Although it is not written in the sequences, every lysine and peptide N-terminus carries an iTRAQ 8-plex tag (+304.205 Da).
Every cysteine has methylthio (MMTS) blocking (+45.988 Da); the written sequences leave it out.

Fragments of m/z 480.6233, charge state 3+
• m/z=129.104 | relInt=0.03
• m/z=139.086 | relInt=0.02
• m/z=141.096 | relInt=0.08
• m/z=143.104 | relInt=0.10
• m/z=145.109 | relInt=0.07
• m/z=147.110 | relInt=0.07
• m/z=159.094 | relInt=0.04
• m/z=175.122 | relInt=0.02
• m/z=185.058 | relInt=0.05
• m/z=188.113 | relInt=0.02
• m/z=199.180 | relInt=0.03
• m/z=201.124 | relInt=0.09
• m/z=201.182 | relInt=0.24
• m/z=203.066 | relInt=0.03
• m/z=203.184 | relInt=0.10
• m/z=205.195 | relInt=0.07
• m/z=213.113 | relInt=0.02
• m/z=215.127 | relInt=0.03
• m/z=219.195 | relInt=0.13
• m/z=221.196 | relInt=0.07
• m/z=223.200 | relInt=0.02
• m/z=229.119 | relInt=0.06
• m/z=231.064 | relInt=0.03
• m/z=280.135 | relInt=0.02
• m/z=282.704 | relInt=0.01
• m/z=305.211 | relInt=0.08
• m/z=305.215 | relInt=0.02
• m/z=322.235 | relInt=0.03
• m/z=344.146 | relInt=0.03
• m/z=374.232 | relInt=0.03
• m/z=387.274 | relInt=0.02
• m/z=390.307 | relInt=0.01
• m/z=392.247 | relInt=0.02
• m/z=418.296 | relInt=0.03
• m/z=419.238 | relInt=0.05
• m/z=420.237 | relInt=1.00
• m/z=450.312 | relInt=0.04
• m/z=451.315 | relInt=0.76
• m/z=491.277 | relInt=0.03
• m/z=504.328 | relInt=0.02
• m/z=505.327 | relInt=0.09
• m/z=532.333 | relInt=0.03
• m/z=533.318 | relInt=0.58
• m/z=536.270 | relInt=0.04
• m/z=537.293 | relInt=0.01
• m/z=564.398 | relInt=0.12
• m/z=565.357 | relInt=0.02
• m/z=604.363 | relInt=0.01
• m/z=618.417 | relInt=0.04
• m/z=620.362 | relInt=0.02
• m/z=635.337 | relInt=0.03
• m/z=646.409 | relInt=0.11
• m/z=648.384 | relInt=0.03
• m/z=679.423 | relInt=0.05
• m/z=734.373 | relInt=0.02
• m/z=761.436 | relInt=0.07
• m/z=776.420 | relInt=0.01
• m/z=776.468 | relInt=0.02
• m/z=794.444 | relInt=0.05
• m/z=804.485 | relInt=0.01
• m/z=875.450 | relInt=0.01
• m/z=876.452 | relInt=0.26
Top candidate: DLIDDLK (tentative); DLLDDLK (tentative)
Mass alone cannot separate the I and L versions.
Marked peaks (first sequence): 420.237 b1; 451.315 y1; 533.318 b2; 876.452 b5; 564.398 y2; 646.409 b3; 201.124 int ID-CO; 505.327 a2; 305.211 whole tag; 761.436 b4; 229.119 int ID; 794.444 y4; 679.423 y3; 618.417 a3; 344.146 int IDD; 392.247 a1; 282.704 y2++

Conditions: In terms of species, the sample is from Homo sapiens. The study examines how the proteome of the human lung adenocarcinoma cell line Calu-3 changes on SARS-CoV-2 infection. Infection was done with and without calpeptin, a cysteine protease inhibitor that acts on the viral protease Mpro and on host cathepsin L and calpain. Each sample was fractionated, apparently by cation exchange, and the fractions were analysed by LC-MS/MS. The sample: strain: Calu-3; material: cells. Proteolytic enzyme: trypsin. Acquired on TripleTOF 5600.